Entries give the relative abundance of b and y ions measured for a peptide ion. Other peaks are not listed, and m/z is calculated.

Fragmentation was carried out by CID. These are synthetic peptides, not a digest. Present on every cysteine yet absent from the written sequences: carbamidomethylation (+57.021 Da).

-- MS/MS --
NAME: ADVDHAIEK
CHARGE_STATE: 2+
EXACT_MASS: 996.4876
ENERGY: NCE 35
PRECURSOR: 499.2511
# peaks
926.458  1 = y8,
851.389  23 = b8,
811.431  13 = y7,
722.347  19 = b7,
712.362  36 = y6,
609.263  9 = b6,
597.336  24 = y5,
538.226  5 = b5,
463.733  19 = y8^2,
460.277  16 = y4,
406.219  100 = y7^2,
401.167  6 = b4,
389.239  5 = y3,
356.685  6 = y6^2,
299.171  7 = y5^2,
286.140  3 = b3,
276.155  9 = y2,
187.071  6 = b2,
147.113  3 = y1

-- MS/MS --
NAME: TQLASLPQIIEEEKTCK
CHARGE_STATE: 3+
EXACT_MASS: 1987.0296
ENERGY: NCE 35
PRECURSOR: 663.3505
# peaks
879.969  100 = y15^2,
823.427  90 = y14^2,
787.908  40 = y13^2,
744.392  9 = y12^2,
687.850  19 = y11^2,
414.235  3 = b4,
343.198  7 = b3,
230.114  15 = b2

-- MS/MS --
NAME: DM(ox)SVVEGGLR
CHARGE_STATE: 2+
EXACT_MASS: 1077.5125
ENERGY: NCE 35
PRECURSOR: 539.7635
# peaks
904.408  5 = b9,
816.457  57 = y8,
791.324  2 = b8,
734.303  2 = b7,
729.425  16 = y7,
677.281  9 = b6,
630.357  100 = y6,
548.238  4 = b5,
531.289  71 = y5,
482.250  4 = y9^2,
449.170  22 = b4,
402.246  28 = y4,
350.102  10 = b3,
345.224  4 = y3,
288.203  2 = y2,
263.070  22 = b2,
175.119  4 = y1

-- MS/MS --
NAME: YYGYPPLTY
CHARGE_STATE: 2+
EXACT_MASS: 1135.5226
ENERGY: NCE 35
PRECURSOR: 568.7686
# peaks
955.456  18 = b8,
854.408  18 = b7,
810.403  2 = y7,
753.382  1 = y6,
644.271  7 = b5,
590.318  100 = y5,
547.219  83 = b4,
493.266  7 = y4,
384.155  3 = b3,
327.134  2 = b2,
283.129  10 = y2,
182.081  14 = y1

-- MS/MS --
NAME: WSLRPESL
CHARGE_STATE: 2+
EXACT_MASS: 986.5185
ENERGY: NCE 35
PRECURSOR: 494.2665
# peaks
856.431  33 = b7,
801.446  39 = y7,
769.399  21 = b6,
714.414  100 = y6,
601.330  36 = y5,
543.304  50 = b4,
445.229  51 = y4,
428.719  88 = b7^2,
387.203  2 = b3,
385.203  2 = b6^2,
357.711  2 = y6^2,
320.682  7 = b5^2,
274.119  28 = b2,
272.156  2 = b4^2,
219.134  26 = y2

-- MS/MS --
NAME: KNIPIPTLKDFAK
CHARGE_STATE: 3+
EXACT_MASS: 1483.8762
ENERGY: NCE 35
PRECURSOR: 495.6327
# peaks
1129.662  7 = y10,
919.525  25 = y8,
877.551  2 = b8,
822.472  5 = y7,
764.466  5 = b7,
721.424  7 = y6,
678.898  100 = y12^2,
669.893  36 = b12^2,
663.419  3 = b6,
634.374  6 = b11^2,
621.876  22 = y11^2,
608.340  15 = y5,
566.366  38 = b5,
565.334  67 = y10^2,
560.840  10 = b10^2,
516.808  3 = y9^2,
503.326  1 = b9^2,
480.245  11 = y4,
460.266  47 = y8^2,
453.282  17 = b4,
439.279  5 = b8^2,
411.740  3 = y7^2,
382.737  3 = b7^2,
365.218  18 = y3,
361.216  4 = y6^2,
356.229  8 = b3,
332.213  4 = b6^2,
243.145  3 = b2,
227.145  3 = b4^2,
183.113  5 = y3^2,
147.113  2 = y1

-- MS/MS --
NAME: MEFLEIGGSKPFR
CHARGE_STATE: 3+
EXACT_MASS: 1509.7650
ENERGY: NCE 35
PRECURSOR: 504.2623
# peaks
691.389  2 = y6,
690.370  29 = y12^2,
650.285  1 = b5,
625.848  100 = y11^2,
552.314  10 = y10^2,
495.772  8 = y9^2,
431.251  3 = y8^2,
419.240  1 = y3,
408.159  4 = b3,
261.090  12 = b2

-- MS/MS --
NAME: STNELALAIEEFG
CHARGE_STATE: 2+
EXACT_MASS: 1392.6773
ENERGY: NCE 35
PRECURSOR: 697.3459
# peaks
1205.605  1 = y11,
1171.584  8 = b11,
1042.542  6 = b10,
962.519  6 = y9,
913.499  85 = b9,
849.435  36 = y8,
800.415  49 = b8,
778.398  51 = y7,
729.378  63 = b7,
665.314  100 = y6,
616.294  34 = b6,
594.277  61 = y5,
545.257  19 = b5,
481.193  45 = y4,
432.173  4 = b4,
352.150  3 = y3,
223.108  9 = y2

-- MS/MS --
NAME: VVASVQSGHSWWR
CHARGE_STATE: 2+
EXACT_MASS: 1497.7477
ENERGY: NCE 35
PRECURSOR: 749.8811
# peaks
1324.643  12 = b12,
1300.618  17 = y11,
1229.581  14 = y10,
1142.549  43 = y9,
1138.564  8 = b11,
1043.481  81 = y8,
952.485  12 = b10,
915.422  69 = y7,
865.453  21 = b9,
828.390  37 = y6,
771.369  20 = y5,
728.394  4 = b8,
700.347  18 = y12^2,
671.372  4 = b7,
650.813  100 = y11^2,
634.310  41 = y4,
615.294  30 = y10^2,
584.340  4 = b6,
571.778  14 = y9^2,
547.278  18 = y3,
522.244  5 = y8^2,
458.215  1 = y7^2,
456.282  7 = b5,
361.198  12 = y2,
357.213  8 = b4,
270.181  3 = b3

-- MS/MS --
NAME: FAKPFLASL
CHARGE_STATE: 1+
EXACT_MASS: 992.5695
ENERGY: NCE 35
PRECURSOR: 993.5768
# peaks
862.482  42 = b8,
775.471  100 = y7,
704.413  35 = b6,
647.376  76 = y6,
591.329  7 = b5,
444.261  2 = b4,
403.255  2 = y4

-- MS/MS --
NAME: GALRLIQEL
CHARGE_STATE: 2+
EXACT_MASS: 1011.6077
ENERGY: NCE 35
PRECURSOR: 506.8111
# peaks
884.556  1 = y7,
881.520  23 = b8,
771.472  3 = y6,
752.478  68 = b7,
624.419  66 = b6,
615.371  5 = y5,
511.335  2 = b5,
442.782  4 = y7^2,
441.264  100 = b8^2,
398.251  11 = b4,
389.203  36 = y3,
376.742  7 = b7^2,
261.145  15 = y2,
242.150  3 = b3

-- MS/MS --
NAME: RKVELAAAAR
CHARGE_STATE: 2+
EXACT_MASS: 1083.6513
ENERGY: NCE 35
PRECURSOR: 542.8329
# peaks
928.557  100 = y9,
910.547  83 = b9,
839.510  33 = b8,
800.462  54 = y8,
768.473  29 = b7,
701.394  32 = y7,
697.436  19 = b6,
626.398  12 = b5,
572.352  84 = y6,
513.314  88 = b4,
464.782  24 = y9^2,
459.267  14 = y5,
455.777  11 = b9^2,
420.259  19 = b8^2,
388.230  10 = y4,
384.272  15 = b3,
349.221  4 = b6^2,
317.193  4 = y3,
313.703  2 = b5^2,
285.203  6 = b2,
246.156  4 = y2,
175.119  31 = y1

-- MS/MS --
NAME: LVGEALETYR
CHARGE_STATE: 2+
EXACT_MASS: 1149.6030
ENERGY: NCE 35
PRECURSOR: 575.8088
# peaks
1037.526  2 = y9,
976.499  3 = b9,
938.458  100 = y8,
881.436  4 = y7,
813.435  8 = b8,
752.394  29 = y6,
712.388  7 = b7,
681.357  24 = y5,
583.345  3 = b6,
568.273  21 = y4,
519.267  6 = y9^2,
470.261  12 = b5,
439.230  13 = y3,
399.224  8 = b4,
338.182  5 = y2,
270.181  2 = b3,
213.160  14 = b2,
175.119  2 = y1